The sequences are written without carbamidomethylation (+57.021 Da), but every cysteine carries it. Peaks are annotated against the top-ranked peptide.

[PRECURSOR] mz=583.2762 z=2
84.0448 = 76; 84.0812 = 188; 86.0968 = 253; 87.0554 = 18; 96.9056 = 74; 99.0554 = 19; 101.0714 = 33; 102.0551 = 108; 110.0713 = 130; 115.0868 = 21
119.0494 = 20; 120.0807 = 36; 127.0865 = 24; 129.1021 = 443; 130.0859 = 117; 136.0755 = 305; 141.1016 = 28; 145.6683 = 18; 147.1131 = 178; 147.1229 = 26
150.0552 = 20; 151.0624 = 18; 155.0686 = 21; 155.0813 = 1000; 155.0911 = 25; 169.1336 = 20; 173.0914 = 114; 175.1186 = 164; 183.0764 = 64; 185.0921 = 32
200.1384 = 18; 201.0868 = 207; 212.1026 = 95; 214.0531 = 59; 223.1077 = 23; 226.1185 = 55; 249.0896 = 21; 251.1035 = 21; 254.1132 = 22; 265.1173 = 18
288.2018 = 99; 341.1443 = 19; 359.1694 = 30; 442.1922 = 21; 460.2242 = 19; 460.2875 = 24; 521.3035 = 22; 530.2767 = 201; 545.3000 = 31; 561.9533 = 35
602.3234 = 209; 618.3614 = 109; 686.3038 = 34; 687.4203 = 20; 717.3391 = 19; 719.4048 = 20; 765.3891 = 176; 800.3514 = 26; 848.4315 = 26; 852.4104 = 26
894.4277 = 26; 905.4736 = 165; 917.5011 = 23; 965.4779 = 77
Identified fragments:
y1 +R: 175.1186
y2 +L: 288.2018
y4 +QE: 545.3000
y5 +G: 602.3234
y6 +Y: 765.3891
y7 +E: 894.4277
b2 +EA: 201.0868
b2-H2O: 183.0764
b3-H2O: 254.1132
a1: 102.0551
a2: 173.0914
immonium E-H2O: 84.0448
immonium L/I: 86.0968
immonium Q: 101.0714
immonium Y: 136.0755
What it could be:
* EAAEYGQELR [very high]
Modified residues: none; Molecular formula: C49H76N14O19; Matched intensity: 34%; Observed mass: 1164.538 Da

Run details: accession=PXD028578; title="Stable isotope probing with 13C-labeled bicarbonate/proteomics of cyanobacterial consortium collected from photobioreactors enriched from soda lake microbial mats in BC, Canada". Sample conditions: organism: cyanobacterial consortium (Candidatus Phormidium alkaliphilum with heterotrophic bacteria); material: cell pellet; treatment: 13C-bicarbonate (2% 13C); setting: stirred photobioreactor, 16:8 h light:dark. Proteolytic enzyme: trypsin. Which instrument and fragmentation? Q Exactive and HCD.